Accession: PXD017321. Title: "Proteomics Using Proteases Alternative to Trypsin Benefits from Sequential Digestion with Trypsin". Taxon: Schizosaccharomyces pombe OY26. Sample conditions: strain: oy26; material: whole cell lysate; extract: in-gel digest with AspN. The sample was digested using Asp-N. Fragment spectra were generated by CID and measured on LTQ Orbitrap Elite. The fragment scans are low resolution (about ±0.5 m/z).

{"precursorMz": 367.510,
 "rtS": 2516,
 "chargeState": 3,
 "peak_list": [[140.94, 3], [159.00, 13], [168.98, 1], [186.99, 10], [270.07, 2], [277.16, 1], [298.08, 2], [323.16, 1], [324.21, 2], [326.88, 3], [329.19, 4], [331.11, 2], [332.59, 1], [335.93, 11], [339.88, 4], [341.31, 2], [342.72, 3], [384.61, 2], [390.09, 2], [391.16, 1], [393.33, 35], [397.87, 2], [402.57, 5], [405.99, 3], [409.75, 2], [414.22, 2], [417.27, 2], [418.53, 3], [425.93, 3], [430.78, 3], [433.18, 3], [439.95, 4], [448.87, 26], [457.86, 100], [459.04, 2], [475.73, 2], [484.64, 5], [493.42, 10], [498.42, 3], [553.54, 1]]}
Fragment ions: 342.72 (y5 2+) | 393.33 (y6 2+) | 457.86 (y7 2+) | 493.42 (y8 2+) | 186.99 (b2) | 448.87 (y7-H2O 2+) | 298.08 (b3-H2O) | 159.00 (a2)
Proposed sequence: DAETMQRHL (prob. 99%)
PTMs: none
Chemical formula: C44H73N15O16S
Matched intensity: 69%
Organism: Schizosaccharomyces pombe
Neutral mass: 1099.508 Da